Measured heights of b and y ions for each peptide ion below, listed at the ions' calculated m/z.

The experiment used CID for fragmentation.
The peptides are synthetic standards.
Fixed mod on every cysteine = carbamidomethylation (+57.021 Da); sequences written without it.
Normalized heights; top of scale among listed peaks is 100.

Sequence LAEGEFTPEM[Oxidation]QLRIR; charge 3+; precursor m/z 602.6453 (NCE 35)
```
175.119, 1 <y1>
185.128, 4 <b2>
222.656, 1 <y3++>
279.198, 1 <y4++>
288.203, 1 <y2>
314.171, 3 <b3>
343.227, 1 <y5++>
371.193, 1 <b4>
416.745, 1 <y6++>
444.304, 1 <y3>
481.266, 1 <y7++>
500.235, 3 <b5>
529.792, 18 <y8++>
557.388, 1 <y4>
580.316, 14 <y9++>
647.304, 2 <b6>
653.850, 32 <y10++>
685.447, 1 <y5>
718.372, 10 <y11++>
746.882, 46 <y12++>
748.351, 7 <b7>
811.404, 100 <y13++>
816.409, 1 <b14++>
832.482, 1 <y6>
845.404, 1 <b8>
846.922, 29 <y14++>
961.525, 1 <y7>
974.447, 1 <b9>
1058.578, 1 <y8>
1121.482, 1 <b10>
```

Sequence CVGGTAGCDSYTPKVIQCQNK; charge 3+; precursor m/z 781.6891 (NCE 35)
```
260.106, 15 <b2>
261.156, 2 <y2>
275.126, 1 <y4++>
317.128, 7 <b3>
339.155, 2 <y5++>
374.149, 3 <b4>
389.214, 1 <y3>
395.697, 1 <y6++>
445.232, 1 <y7++>
475.197, 6 <b5>
509.279, 2 <y8++>
546.234, 5 <b6>
549.245, 3 <y4>
557.805, 9 <y9++>
603.255, 4 <b7>
608.329, 10 <y10++>
677.304, 13 <y5>
689.861, 10 <y11++>
727.806, 4 <b14++>
733.377, 19 <y12++>
763.286, 33 <b8>
777.340, 1 <b15++>
790.388, 5 <y6>
870.906, 20 <y14++>
878.313, 3 <b9>
889.456, 3 <y7>
897.911, 2 <b17++>
899.417, 100 <y15++>
934.935, 84 <y16++>
965.345, 4 <b10>
985.459, 29 <y17++>
1013.970, 48 <y18++>
1017.551, 2 <y8>
1041.956, 1 <b19++>
1092.015, 6 <y20++>
1098.977, 2 <b20++>
1114.604, 10 <y9>
1128.408, 1 <b11>
1215.651, 3 <y10>
1229.456, 2 <b12>
1378.715, 1 <y11>
1465.747, 3 <y12>
```

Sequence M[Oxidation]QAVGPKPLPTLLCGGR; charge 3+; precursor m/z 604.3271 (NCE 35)
```
175.119, 1 <y1>
225.100, 1 <y4++>
232.140, 2 <y2>
276.101, 23 <b2>
281.642, 3 <y5++>
289.162, 7 <y3>
338.184, 3 <y6++>
347.138, 32 <b3>
364.692, 2 <b7++>
388.708, 1 <y7++>
413.218, 3 <b8++>
437.234, 39 <y8++>
446.207, 33 <b4>
449.193, 38 <y4>
469.760, 20 <b9++>
503.228, 11 <b5>
518.286, 4 <b10++>
542.303, 12 <y10++>
562.277, 46 <y5>
568.810, 13 <b11++>
625.352, 14 <b12++>
654.876, 19 <y12++>
675.361, 13 <y6>
681.894, 13 <b13++>
683.387, 100 <y13++>
728.376, 7 <b7>
732.921, 84 <y14++>
761.910, 7 <b14++>
768.440, 83 <y15++>
776.408, 8 <y7>
790.420, 2 <b15++>
825.429, 1 <b8>
832.469, 5 <y16++>
873.461, 35 <y8>
938.513, 23 <b9>
986.545, 1 <y9>
1083.598, 7 <y10>
1136.613, 1 <b11>
1249.697, 1 <b12>
```

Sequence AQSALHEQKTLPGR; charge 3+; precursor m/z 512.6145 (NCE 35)
```
165.100, 1 <y3++>
175.119, 2 <y1>
200.103, 39 <b2>
232.140, 1 <y2>
272.166, 1 <y5++>
287.135, 8 <b3>
304.661, 1 <b6++>
329.193, 42 <y3>
336.214, 4 <y6++>
358.172, 2 <b4>
369.182, 1 <b7++>
400.243, 21 <y7++>
433.212, 1 <b8++>
442.277, 17 <y4>
464.764, 8 <y8++>
471.256, 4 <b5>
497.259, 11 <b9++>
533.294, 26 <y9++>
543.325, 42 <y5>
547.783, 11 <b10++>
589.836, 45 <y10++>
604.325, 9 <b11++>
608.315, 6 <b6>
625.354, 100 <y11++>
671.420, 7 <y6>
681.362, 2 <b13++>
732.900, 4 <y13++>
737.358, 20 <b7>
799.478, 5 <y7>
865.416, 7 <b8>
928.521, 3 <y8>
993.511, 2 <b9>
1065.580, 1 <y9>
1094.559, 1 <b10>
```

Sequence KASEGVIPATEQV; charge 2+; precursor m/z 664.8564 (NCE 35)
```
200.139, 1 <b2>
246.145, 2 <y2>
287.171, 1 <b3>
375.187, 1 <y3>
416.214, 2 <b4>
427.243, 1 <b9++>
473.235, 1 <b5>
476.235, 2 <y4>
477.766, 1 <b10++>
542.288, 2 <b11++>
547.272, 1 <y5>
572.304, 16 <b6>
606.317, 23 <b12++>
644.325, 75 <y6>
685.388, 100 <b7>
757.409, 15 <y7>
782.441, 1 <b8>
853.478, 7 <b9>
856.477, 1 <y8>
913.499, 1 <y9>
954.525, 6 <b10>
1042.542, 1 <y10>
1083.568, 9 <b11>
1129.573, 1 <y11>
1211.627, 1 <b12>
```